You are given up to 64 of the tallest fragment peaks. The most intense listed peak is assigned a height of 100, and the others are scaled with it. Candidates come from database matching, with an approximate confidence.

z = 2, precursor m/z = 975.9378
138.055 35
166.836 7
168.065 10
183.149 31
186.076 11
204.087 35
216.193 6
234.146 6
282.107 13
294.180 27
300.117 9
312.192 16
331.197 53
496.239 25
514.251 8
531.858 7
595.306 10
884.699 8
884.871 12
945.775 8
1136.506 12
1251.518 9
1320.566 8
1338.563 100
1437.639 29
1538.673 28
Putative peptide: DSPITVSDSSESNEATPSK
Match confidence: 0.90
Modified residues: none
Monoisotopic mass: 1949.8702 Da
Precursor mass error: -4.7 ppm
Matched intensity: 67%
Cleavages seen: 8 of 18
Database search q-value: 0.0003
Order taken from the database: D1-P3, S9-T16, S18-K19
Fragment annotation: y2+ +SK 234.146, y3+ +P 331.197, y11+ 1136.506, y12+ +D 1251.518, y13+ +S 1338.563, y14+ +V 1437.639, y15+ +T 1538.673, b3+ +DSP 300.117, b5+ +IT 514.251, y13-H2O+ 1320.566, b3-H2O+ 282.107, b5-H2O+ 496.239, b6-H2O+ 595.306, internal-PIT-H2O 294.180, internal-PIT 312.192

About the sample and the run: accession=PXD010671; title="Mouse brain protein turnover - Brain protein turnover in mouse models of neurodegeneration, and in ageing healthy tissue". Species: Mus musculus. Sample conditions: medium: heavy lysine (13C6-lysine) diet. The peptides come from proteins digested with trypsin. These are HCD spectra acquired on Q Exactive.